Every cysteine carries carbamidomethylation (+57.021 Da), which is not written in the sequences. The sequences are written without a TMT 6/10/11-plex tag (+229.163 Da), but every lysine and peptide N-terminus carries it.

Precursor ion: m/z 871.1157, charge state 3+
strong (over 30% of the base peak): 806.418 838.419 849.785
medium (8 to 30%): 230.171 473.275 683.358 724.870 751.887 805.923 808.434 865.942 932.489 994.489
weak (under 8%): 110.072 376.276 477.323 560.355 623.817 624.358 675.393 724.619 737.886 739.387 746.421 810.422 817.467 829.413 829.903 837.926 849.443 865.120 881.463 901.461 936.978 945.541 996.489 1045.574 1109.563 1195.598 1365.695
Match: NKEDQYEHLDAADM(ox)TK
Match confidence: confident
Formula: C103[13C]12H182N25[15N]3O38S
Calculated mass: 2610.3204 Da
Source protein: Heat shock 70 kDa protein 4 (Hspa4, O88600)
Position in protein: 718-733
Organism: Rattus norvegicus
Annotation: 110.072 (imm. H), 230.171 (intact tag), 376.276 (y1), 473.275 (b4^2), 477.323 (y2), 623.817 (y9^2), 624.358 (y3), 675.393 (y4-CH4SO), 683.358 (b7^2), 739.387 (y4), 746.421 (y5-CH4SO), 751.887 (b8^2), 808.434 (b9^2), 810.422 (y5), 817.467 (y6-CH4SO), 849.785 (prec-CH4SO^3), 865.120 (prec-H2O^3), 865.942 (b10^2), 881.463 (y6), 901.461 (b11^2), 932.489 (y7-CH4SO), 936.978 (b12^2), 945.541 (b4), 994.489 (b13^2), 996.489 (y7), 1045.574 (y8-CH4SO), 1109.563 (y8), 1365.695 (b7)

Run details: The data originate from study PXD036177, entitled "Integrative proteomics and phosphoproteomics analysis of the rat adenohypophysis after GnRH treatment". The sample was obtained from Rattus norvegicus. Conditions of this sample: material: adenohypophysis; multiplexed conditions: negative control and GnRH (gonadorelin) treated. Digest: trypsin. Run on Q Exactive HF, fragmented with HCD.